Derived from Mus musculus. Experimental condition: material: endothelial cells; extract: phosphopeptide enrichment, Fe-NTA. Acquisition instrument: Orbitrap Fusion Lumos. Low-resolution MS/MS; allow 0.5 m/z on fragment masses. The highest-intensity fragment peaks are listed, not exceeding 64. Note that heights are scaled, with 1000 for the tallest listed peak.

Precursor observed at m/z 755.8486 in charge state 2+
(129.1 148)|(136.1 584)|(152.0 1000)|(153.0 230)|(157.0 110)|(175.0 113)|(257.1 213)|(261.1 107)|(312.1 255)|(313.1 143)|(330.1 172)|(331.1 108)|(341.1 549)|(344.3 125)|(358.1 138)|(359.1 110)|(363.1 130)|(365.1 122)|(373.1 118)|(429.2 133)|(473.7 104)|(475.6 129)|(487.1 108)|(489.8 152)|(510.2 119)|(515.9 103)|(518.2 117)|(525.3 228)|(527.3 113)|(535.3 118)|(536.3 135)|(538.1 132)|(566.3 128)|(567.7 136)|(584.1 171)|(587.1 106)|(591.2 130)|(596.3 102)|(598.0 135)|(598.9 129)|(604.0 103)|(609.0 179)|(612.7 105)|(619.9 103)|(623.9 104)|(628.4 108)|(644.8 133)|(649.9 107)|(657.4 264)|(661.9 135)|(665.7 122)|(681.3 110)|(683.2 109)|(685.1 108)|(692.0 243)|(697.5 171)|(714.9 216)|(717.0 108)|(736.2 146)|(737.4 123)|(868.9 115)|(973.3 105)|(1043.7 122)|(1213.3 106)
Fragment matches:
y1 +R	175.0
b3 +AQG	257.1
y1-H2O	157.0
y3-H2O	341.1
y5-H3PO4	525.3
y6-H3PO4	596.3
y7-H3PO4	697.5
b6-H2O	510.2
Top hit: AQGLASTSTAPS(ph)PSR, 0.90 or AQGLASTSTAPSPS(ph)R, 0.10
Mods: phosphorylation on S12 | Theoretical neutral mass: 1509.6825 Da | Explained intensity: 15% | Precursor neutral mass: 1509.683 Da | Order not shown by the fragments: A1-G3, L4-S14